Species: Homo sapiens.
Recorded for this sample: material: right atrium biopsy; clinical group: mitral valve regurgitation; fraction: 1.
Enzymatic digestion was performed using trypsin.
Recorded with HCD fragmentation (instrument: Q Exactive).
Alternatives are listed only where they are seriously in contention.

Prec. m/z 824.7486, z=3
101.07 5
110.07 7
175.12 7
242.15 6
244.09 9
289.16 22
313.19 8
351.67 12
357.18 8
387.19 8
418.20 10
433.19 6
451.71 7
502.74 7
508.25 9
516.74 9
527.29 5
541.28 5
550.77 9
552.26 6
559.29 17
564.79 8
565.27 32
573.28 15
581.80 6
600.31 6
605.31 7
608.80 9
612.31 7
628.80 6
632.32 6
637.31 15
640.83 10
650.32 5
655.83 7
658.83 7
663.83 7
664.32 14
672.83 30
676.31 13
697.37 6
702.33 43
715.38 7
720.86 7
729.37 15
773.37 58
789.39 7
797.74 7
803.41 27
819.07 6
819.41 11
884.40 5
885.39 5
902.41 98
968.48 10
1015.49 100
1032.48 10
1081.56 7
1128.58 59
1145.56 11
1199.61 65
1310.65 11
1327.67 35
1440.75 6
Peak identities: 175.12: y1, 289.16: y2, 418.20: y3, 565.27: y4, 702.33: y5, 351.67: y5++, 773.37: y6, 387.19: y6++, 902.41: y7, 451.71: y7++, 1015.49: y8, 508.25: y8++, 1128.58: y9, 1199.61: y10, 600.31: y10++, 1327.67: y11, 1440.75: y12, 433.19: b3, 676.31: b5, 789.39: b6, 1032.48: b8, 516.74: b8++, 1145.56: b9, 573.28: b9++, 637.31: b10++, 672.83: b11++, 729.37: b12++, 884.40: y7-H2O, 885.39: y7-NH3, 1310.65: y11-NH3, 655.83: y11-NH3++, 612.31: b5-CH4SO, 968.48: b8-CH4SO, 1081.56: b9-CH4SO, 628.80: b10-NH3++, 663.83: b11-H2O++, 664.32: b11-NH3++, 720.86: b12-NH3++, 803.41: precursor-CH4SO+++, 819.07: precursor-NH3+++, 242.15: int LQ, 244.09: int NE, 313.19: int LQA, 357.18: int LNE, 101.07: Imm-Q, 110.07: Imm-H, 819.41: precursor-NH3+++ iso1
Plausible peptides:
1. RM[Oxidation]EKDLNELQALIEAHFENR, high, 99%
Chemical formula: C105H170N32O35S
Calculated monoisotopic mass: 2471.2227 Da
Share of listed intensity explained: 87%
Bonds covered: 15 of 19
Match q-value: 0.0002
Protein's organism: Homo sapiens
Observed mass: 2471.224 Da
Residues the ladder does not order: R1-E3, K4-D5, N7-E8